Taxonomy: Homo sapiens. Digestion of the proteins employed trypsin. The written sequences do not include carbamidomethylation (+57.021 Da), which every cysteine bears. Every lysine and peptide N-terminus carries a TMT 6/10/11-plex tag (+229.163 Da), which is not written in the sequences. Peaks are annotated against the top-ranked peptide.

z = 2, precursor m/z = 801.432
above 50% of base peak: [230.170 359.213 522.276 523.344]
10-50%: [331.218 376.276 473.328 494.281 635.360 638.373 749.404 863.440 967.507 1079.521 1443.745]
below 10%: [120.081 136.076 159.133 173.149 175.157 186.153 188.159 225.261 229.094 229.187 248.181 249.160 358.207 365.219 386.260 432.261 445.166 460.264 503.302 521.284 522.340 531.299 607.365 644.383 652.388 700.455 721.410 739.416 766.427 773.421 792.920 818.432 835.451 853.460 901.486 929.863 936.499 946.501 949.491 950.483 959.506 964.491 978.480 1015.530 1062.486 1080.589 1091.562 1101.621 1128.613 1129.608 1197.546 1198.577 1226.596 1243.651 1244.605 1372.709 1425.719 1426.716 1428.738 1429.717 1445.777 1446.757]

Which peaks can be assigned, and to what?
ion	m/z
y(1) +K	376.28
y(2) +F	523.34
y(3) +D	638.37
y(4) +T	739.42
y(5) +N	853.46
y(6) +N	967.51
y(7) +I	1080.59
y(8) +Y	1243.65
b(1) +E	359.21
b(2) +Y	522.28
b(3) +I	635.36
b(4) +N	749.40
b(5) +N	863.44
b(6) +T	964.49
b(7) +D	1079.52
b(8) +F	1226.60
y(4)-H2O	721.41
y(5)-H2O	835.45
y(6)-H2O	949.49
y(6)-NH3	950.48
b(7)-NH3	1062.49
a(1)	331.22
a(2)	494.28
a(3)	607.37
a(6)	936.50
precursor-NH3^2	792.92
internal NN	229.09
internal NNTD	445.17
imm. F	120.08
imm. Y	136.08
tag ion	230.17

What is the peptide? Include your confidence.
EYINNTDFK (confident)

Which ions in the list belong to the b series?
b1, b2, b3, b4, b5, b6, b7 and b8.